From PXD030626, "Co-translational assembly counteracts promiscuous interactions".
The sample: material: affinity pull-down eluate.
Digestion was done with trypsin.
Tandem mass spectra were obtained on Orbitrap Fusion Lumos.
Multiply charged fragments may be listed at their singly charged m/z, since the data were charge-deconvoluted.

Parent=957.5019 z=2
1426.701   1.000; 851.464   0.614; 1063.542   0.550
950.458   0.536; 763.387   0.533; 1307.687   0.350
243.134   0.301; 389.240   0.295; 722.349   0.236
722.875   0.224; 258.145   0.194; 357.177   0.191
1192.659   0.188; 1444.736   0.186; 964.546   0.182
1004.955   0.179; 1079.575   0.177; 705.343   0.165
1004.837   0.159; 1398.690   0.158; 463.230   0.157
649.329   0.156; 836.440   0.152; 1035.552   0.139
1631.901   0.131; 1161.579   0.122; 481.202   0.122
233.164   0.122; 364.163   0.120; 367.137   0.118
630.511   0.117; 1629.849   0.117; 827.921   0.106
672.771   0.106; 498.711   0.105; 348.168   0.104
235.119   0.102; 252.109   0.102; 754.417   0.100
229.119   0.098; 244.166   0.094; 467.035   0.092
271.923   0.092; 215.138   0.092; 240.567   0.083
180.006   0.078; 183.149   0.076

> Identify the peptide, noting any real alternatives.
LEINHDLDLPHEVIEK
ID confidence: firm, 98%

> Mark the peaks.
a2 = 215.138, int(DL) = 229.119, int(PH) = 235.119, b2 = 243.134, int(NH) = 252.109, y2-H2O = 258.145, int(EIN) = 357.177, int(PHE) = 364.163, int(NHD) = 367.137, y3 = 389.240, int(DLPH) = 463.230, int(HDLD) = 481.202, b11^2 = 649.329, b12-NH3^2 = 705.343, b6 = 722.349, y12^2 = 722.875, y6 = 754.417, b13^2 = 763.387, y14-NH3^2 = 827.921, y14^2 = 836.440, y7 = 851.464, b8 = 950.458, y8 = 964.546, a9 = 1035.552, b9 = 1063.542, y9 = 1079.575, y10 = 1192.659, y11 = 1307.687, b12 = 1426.701, y12 = 1444.736